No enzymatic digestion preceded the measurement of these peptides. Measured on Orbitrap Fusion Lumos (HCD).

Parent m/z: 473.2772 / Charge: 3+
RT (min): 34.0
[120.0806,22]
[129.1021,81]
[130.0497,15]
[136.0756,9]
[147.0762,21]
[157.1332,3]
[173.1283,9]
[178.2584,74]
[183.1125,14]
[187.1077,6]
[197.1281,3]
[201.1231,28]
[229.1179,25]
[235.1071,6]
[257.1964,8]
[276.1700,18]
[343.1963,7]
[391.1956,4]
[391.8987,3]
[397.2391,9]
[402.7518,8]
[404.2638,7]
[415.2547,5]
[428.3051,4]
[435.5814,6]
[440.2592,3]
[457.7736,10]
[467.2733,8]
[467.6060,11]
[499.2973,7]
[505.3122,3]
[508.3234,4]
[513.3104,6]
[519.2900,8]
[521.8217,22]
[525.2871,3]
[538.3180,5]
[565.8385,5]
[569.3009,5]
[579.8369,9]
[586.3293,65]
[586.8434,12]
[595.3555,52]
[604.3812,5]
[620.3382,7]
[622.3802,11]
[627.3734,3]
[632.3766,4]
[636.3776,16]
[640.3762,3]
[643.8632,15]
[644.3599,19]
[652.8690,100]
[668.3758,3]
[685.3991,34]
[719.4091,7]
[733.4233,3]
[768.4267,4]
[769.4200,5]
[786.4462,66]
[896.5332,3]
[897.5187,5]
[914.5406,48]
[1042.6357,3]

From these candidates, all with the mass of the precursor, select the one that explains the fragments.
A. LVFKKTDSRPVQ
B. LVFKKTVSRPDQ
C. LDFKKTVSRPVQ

LDFKKTVSRPVQ, labeled C. A count of matched b and y ions gives 8 for A, 3 for B and 18 for C.

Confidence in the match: 99%
Peak assignments: 120.0806 is imm F | 130.0497 is y1-NH3 | 147.0762 is y1 | 187.1077 is internal VS | 197.1281 is internal PV | 201.1231 is a2 | 229.1179 is b2 | 257.1964 is internal KK | 276.1700 is internal FK | 343.1963 is y3 | 391.1956 is internal DFK | 397.2391 is y10 3+ | 404.2638 is internal FKK | 435.5814 is y11 3+ | 440.2592 is internal VSRP | 457.7736 is y8 2+ | 467.2733 is prec-H2O 3+ | 467.6060 is prec-NH3 3+ | 499.2973 is y4 | 505.3122 is internal FKKT | 513.3104 is y9-NH3 2+ | 519.2900 is internal DFKK | 521.8217 is y9 2+ | 538.3180 is b9 2+ | 569.3009 is y5-NH3 | 586.3293 is y5 | 586.8434 is b10 2+ | 595.3555 is y10 2+ | 604.3812 is a5 | 627.3734 is b11-H2O 2+ | 632.3766 is b5 | 636.3776 is b11 2+ | 643.8632 is y11-H2O 2+ | 644.3599 is y11-NH3 2+ | 652.8690 is y11 2+ | 668.3758 is y6-NH3 | 685.3991 is y6 | 733.4233 is b6 | 769.4200 is y7-NH3 | 786.4462 is y7 | 896.5332 is y8-H2O | 897.5187 is y8-NH3 | 914.5406 is y8 | 1042.6357 is y9